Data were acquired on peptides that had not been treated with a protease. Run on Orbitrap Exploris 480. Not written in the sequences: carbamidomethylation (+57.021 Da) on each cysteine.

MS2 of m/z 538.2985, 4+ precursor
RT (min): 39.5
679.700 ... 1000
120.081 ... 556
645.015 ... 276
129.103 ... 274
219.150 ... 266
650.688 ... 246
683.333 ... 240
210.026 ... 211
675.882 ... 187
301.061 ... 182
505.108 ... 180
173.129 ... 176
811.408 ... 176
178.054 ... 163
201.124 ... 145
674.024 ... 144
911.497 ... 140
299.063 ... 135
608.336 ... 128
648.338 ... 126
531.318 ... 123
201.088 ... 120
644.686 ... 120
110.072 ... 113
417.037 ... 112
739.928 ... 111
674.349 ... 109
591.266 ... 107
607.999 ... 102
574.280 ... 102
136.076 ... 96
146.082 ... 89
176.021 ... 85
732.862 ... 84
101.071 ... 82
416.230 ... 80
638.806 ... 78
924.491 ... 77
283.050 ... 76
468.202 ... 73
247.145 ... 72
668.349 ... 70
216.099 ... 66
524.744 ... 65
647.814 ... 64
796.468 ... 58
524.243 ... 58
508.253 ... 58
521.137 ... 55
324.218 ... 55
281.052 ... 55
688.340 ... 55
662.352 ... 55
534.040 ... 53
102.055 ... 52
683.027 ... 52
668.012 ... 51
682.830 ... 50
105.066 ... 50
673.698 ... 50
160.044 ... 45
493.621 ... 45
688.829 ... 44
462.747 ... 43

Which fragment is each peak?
{"y6": 648.338, "y7 +Y": 811.408, "y8 +L": 924.491, "y8++": 462.747, "y12++": 675.882, "y13++ +K": 739.928, "y13+++": 493.621, "y14++ +I": 796.468, "y14+++": 531.318, "y16++ +DD": 911.497, "y16+++": 607.999, "y17+++ +Q": 650.688, "y18+++ +S": 679.700, "b2 +LS": 201.124, "a2": 173.129, "precursor-NH3++++": 534.040, "Q immonium": 101.071, "Y immonium": 136.076, "y16+++ M+1": 608.336}

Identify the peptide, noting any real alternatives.
LSQDDIKGIQKLYGKRSNS
Probability correct: 0.99

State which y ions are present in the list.
y6, y7, y8, y12, y13, y14, y16, y17 and y18.

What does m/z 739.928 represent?
m/z 739.928 is assigned as y13++, that is, the last 13 residues (KGIQKLYGKRSNS), charge 2+.

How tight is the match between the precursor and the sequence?
Theoretical m/z = 538.2946, thus error = +7.3 ppm.

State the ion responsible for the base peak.
The peak at m/z 679.700 belongs to y18+++, i.e. the last 18 residues (SQDDIKGIQKLYGKRSNS), charge 3+.